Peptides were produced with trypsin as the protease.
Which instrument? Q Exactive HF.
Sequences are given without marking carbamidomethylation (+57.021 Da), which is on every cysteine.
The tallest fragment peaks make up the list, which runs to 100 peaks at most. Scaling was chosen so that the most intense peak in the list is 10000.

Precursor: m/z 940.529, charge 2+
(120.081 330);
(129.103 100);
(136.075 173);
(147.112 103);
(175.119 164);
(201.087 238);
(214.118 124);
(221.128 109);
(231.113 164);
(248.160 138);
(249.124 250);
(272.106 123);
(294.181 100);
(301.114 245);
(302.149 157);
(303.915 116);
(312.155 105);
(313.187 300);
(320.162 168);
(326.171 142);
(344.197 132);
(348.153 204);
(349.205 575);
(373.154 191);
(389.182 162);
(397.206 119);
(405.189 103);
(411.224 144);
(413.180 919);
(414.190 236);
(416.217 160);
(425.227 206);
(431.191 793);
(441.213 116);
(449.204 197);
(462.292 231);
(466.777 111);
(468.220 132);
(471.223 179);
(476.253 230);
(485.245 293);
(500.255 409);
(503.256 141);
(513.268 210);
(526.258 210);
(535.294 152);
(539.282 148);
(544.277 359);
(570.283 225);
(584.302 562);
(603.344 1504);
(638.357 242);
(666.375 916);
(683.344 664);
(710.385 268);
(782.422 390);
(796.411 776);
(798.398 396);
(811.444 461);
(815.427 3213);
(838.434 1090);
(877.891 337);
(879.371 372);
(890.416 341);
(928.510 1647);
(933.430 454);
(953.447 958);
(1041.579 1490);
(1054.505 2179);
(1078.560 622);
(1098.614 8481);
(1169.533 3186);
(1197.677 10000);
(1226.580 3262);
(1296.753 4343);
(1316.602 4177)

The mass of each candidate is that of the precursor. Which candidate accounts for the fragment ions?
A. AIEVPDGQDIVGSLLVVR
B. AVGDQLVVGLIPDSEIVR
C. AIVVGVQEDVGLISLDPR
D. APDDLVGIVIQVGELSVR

AVGDQLVVGLIPDSEIVR, choice B. b and y ions matched in the spectrum: 1 for A, 10 for B, 1 for C and 2 for D.

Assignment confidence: confident, 99%
Annotated peaks: 175.119 -> y1+, 301.114 -> int. GDQ, 326.171 -> int. IPD, 471.223 -> b5+, 584.302 -> b6+, 603.344 -> y5+, 798.398 -> y7-NH3+, 815.427 -> y7+, 928.510 -> y8+, 1041.579 -> y9+, 1098.614 -> y10+, 1197.677 -> y11+, 1296.753 -> y12+